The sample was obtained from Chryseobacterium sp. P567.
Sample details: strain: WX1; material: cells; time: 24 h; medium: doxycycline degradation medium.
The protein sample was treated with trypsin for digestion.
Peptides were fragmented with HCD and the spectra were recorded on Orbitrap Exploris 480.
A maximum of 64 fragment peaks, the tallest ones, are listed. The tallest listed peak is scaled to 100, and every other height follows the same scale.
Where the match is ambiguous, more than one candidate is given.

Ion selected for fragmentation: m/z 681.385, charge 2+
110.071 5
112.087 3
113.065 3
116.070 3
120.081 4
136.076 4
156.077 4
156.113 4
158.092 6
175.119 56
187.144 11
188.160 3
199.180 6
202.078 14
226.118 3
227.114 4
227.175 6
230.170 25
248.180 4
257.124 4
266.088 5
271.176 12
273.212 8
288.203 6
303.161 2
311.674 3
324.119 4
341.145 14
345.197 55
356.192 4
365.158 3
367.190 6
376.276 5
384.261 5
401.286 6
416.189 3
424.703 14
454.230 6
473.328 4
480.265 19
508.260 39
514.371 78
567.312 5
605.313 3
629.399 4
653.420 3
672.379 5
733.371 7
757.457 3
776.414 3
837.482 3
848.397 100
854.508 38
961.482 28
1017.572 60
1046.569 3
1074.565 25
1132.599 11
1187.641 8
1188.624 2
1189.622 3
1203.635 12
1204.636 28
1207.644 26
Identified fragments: 175.12 (y1 +R), 288.20 (y2 +I), 401.29 (y3 +L), 514.37 (y4 +I), 629.40 (y5 +D), 757.46 (y6 +Q), 854.51 (y7 +P), 1017.57 (y8 +Y), 345.20 (b1 +(tmt)-D), 508.26 (b2 +Y), 605.31 (b3 +P), 733.37 (b4 +Q), 848.40 (b5 +D), 961.48 (b6 +I), 1074.57 (b7 +L), 1187.64 (b8 +I), 158.09 (y1-NH3), 271.18 (y2-NH3), 384.26 (y3-NH3), 837.48 (y7-NH3), 480.27 (a2), 1046.57 (a7), 672.38 (parent-H2O 2+), 199.18 (IL-CO internal), 226.12 (PQ internal), 227.18 (IL internal), 341.15 (PQD internal), 454.23 (PQDI internal), 567.31 (PQDIL internal), 112.09 (imm. R-NH3), 136.08 (imm. Y), 230.17 (tag ion)
Ranked matches: {"(tmt)-DYPQDILIR": "99%"}
PTMs: a TMT 6/10/11-plex tag on the N-terminus
Formula: C59[13C]4H101N14[15N]O18
Monoisotopic mass: 1360.7554 Da
Intensity explained: 75%
Backbone bonds with an ion: 8 of 8
Protein: Hydroxymethylbilane synthase (EU348_18135, A0A411DRJ4)
Stretches of unproven order: none